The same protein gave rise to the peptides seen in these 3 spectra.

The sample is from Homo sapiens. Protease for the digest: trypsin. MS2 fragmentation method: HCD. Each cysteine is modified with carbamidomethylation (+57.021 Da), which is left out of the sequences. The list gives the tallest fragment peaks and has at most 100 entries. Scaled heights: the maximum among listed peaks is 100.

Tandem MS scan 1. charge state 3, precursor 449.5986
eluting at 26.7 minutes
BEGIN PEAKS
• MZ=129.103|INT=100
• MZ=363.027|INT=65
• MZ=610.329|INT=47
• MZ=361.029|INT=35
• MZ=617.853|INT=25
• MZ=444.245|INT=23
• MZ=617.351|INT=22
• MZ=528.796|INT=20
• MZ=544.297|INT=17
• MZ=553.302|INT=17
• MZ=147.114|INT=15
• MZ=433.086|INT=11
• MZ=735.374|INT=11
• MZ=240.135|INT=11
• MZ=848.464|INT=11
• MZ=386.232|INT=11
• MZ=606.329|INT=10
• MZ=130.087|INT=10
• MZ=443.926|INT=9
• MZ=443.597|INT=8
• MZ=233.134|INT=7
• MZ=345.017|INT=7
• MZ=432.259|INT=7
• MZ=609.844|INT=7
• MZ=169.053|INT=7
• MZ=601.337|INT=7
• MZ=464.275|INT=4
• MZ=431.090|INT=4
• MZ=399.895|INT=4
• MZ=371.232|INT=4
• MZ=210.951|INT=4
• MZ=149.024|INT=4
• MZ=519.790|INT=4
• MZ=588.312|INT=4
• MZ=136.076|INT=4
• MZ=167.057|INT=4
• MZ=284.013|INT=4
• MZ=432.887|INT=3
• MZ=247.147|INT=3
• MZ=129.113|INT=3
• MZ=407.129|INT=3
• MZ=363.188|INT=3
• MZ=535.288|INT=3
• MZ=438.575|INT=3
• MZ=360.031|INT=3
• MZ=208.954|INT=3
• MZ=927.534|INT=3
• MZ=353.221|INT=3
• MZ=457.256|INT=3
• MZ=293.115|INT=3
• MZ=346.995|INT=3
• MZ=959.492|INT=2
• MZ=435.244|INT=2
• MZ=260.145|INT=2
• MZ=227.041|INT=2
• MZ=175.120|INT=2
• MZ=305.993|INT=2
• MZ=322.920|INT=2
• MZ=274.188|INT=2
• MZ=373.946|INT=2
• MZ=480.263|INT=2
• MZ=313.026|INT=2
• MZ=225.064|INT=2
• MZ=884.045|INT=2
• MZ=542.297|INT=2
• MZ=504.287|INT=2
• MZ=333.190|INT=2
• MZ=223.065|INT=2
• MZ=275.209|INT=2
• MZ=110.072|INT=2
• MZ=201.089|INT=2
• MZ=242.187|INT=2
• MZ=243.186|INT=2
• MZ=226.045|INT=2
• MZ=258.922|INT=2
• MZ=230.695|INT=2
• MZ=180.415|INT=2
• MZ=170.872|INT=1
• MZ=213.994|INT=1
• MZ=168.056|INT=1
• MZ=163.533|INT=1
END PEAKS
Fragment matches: 147.114 = y1+ +K | 275.209 = y2+ +K | 535.288 = y4+ +EM | 606.329 = y5+ +A | 735.374 = y6+ +E | 848.464 = y7+ +L | 553.302 = y9++ +EK | 617.351 = y10++ +K | 242.187 = b2+ +LK | 371.232 = b3+ +E | 129.103 = y1-H2O+ | 130.087 = y1-NH3+ | 588.312 = y5-H2O+ | 480.263 = y8-NH3++ | 544.297 = y9-H2O++ | 353.221 = b3-H2O+ | 443.597 = precursor-H2O+++ | 443.926 = precursor-NH3+++ | 617.853 = y10++ 13C
Plausible peptides:
* LKEKLEAEMKK - 99%

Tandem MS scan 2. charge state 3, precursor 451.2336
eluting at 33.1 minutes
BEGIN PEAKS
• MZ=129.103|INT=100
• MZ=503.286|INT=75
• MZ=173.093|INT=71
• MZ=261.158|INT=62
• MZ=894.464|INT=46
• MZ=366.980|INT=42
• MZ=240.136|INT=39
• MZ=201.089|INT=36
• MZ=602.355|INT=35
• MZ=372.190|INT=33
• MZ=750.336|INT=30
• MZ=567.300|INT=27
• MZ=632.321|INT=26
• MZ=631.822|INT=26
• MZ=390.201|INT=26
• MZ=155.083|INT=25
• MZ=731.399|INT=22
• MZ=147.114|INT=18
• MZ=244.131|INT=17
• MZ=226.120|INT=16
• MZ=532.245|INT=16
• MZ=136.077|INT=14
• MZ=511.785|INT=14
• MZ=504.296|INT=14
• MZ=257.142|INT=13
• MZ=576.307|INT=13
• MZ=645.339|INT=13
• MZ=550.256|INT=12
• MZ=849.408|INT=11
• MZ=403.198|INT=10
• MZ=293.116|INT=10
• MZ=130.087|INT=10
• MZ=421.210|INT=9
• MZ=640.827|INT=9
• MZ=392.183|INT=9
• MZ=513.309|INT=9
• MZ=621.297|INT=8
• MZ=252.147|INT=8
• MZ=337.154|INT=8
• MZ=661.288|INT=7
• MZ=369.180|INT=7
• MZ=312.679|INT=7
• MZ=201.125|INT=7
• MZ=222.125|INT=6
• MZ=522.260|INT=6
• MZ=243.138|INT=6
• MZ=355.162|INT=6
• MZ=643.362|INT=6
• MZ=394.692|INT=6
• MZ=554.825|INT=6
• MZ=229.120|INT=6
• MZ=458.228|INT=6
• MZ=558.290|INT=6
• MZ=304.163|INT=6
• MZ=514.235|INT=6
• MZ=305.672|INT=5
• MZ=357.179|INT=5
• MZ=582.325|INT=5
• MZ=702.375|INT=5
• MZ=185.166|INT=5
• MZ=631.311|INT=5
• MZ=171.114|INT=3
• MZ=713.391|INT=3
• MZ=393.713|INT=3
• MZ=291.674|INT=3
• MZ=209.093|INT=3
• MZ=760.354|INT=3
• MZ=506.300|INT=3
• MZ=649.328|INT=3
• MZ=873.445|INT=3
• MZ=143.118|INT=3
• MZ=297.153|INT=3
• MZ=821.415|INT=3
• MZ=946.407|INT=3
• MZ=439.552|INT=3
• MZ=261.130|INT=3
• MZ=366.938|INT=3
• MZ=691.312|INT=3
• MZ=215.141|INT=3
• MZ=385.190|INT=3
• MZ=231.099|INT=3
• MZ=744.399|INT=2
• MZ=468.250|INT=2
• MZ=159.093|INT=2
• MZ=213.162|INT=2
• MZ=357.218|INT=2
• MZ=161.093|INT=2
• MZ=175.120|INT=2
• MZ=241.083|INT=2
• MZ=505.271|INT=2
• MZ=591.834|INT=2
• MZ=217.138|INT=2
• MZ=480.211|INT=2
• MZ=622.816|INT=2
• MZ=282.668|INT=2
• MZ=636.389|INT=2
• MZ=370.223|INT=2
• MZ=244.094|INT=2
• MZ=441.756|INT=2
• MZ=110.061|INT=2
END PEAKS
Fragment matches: 147.114 = y1+ +K | 261.158 = y2+ +N | 390.201 = y3+ +E | 503.286 = y4+ +L | 252.147 = y4++ | 602.355 = y5+ +V | 731.399 = y6+ +E | 894.464 = y7+ +Y | 511.785 = y8++ +K | 576.307 = y9++ +E | 640.827 = y10++ +E | 201.089 = b2+ +AE | 458.228 = b4+ +EK | 621.297 = b5+ +Y | 750.336 = b6+ +E | 849.408 = b7+ +V | 129.103 = y1-H2O+ | 130.087 = y1-NH3+ | 244.131 = y2-NH3+ | 372.190 = y3-H2O+ | 713.391 = y6-H2O+ | 567.300 = y9-H2O++ | 631.822 = y10-H2O++ | 173.093 = a2+ | 821.415 = a7+ | 185.166 = internal-VL-CO | 201.125 = internal-EV-CO | 213.162 = internal-VL | 215.141 = internal-LE-CO | 229.120 = internal-EV | 243.138 = internal-LE | 244.094 = internal-EN | 293.116 = internal-YE | 357.179 = internal-LEN | 392.183 = internal-YEV | 403.198 = internal-EKY-H2O | 421.210 = internal-EKY | 505.271 = internal-YEVL | 550.256 = internal-EEKY | 136.077 = immonium Y | 632.321 = y10-H2O++ 13C
Plausible peptides:
* AEEKYEVLENK - 99%

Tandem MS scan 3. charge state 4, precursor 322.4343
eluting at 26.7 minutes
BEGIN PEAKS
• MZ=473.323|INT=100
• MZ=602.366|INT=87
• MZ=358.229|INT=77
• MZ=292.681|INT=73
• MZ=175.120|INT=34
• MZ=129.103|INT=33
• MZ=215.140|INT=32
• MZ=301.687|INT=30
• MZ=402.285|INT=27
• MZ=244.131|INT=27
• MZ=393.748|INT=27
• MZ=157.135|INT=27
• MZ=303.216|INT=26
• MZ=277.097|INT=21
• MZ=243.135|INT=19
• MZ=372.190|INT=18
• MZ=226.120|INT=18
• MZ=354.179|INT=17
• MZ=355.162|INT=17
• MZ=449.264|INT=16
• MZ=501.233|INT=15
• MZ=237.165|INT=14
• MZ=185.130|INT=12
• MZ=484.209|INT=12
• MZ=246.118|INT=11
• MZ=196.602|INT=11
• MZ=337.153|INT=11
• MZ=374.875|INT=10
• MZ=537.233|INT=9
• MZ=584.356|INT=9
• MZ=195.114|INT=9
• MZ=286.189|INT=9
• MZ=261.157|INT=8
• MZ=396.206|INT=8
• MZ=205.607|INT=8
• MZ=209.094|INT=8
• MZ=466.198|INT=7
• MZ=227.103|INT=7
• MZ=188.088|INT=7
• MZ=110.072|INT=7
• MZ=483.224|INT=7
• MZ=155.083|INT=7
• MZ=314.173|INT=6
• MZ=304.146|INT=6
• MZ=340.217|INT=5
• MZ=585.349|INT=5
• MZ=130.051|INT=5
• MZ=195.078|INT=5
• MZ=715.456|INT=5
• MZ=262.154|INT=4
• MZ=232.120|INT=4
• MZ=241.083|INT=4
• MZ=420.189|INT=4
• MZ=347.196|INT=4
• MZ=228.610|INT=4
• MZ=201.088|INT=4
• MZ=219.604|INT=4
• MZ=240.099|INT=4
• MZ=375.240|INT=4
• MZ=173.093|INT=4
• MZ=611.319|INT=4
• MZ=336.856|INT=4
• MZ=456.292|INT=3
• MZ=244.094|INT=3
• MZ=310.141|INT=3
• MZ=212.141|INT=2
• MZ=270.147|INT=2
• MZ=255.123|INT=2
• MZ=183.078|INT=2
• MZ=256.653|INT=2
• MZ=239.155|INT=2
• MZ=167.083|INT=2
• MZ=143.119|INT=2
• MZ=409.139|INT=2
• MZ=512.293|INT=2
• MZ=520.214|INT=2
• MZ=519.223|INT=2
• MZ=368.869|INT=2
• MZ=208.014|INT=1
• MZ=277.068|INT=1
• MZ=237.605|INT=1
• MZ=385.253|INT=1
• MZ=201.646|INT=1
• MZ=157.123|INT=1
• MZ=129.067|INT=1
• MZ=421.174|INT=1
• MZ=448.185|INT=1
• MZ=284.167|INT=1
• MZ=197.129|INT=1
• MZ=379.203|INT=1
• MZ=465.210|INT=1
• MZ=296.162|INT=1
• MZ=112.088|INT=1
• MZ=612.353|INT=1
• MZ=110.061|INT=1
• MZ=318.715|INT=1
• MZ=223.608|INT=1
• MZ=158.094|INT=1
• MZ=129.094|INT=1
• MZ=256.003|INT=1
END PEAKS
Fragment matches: 175.120 = y1+ +R | 303.216 = y2+ +K | 402.285 = y3+ +V | 201.646 = y3++ | 473.323 = y4+ +A | 237.165 = y4++ | 602.366 = y5+ +E | 301.687 = y5++ | 715.456 = y6+ +L | 358.229 = y6++ | 239.155 = y6+++ | 393.748 = y7++ +A | 244.131 = b2+ +KD | 372.190 = b3+ +Q | 501.233 = b4+ +E | 158.094 = y1-NH3+ | 286.189 = y2-NH3+ | 456.292 = y4-NH3+ | 584.356 = y5-H2O+ | 292.681 = y5-H2O++ | 449.264 = y8-H2O++ | 226.120 = b2-H2O+ | 227.103 = b2-NH3+ | 354.179 = b3-H2O+ | 355.162 = b3-NH3+ | 483.224 = b4-H2O+ | 484.209 = b4-NH3+ | 157.135 = internal-AL-CO | 173.093 = internal-EA-CO | 183.078 = internal-EA-H2O | 185.130 = internal-AL | 201.088 = internal-EA | 215.140 = internal-LE-CO | 243.135 = internal-LE | 244.094 = internal-DQ | 296.162 = internal-EAL-H2O | 314.173 = internal-EAL | 112.088 = immonium R-NH3
Plausible peptides:
* KDQEALEAVKR - 99%

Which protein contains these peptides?
Structural maintenance of chromosomes protein 2 (SMC2, O95347).

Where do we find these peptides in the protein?
KDQEALEAVKR (446-456), LKEKLEAEMKK (457-467), AEEKYEVLENK (769-779).

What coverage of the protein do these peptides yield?
Together they cover 33 out of 1197 residues (3%).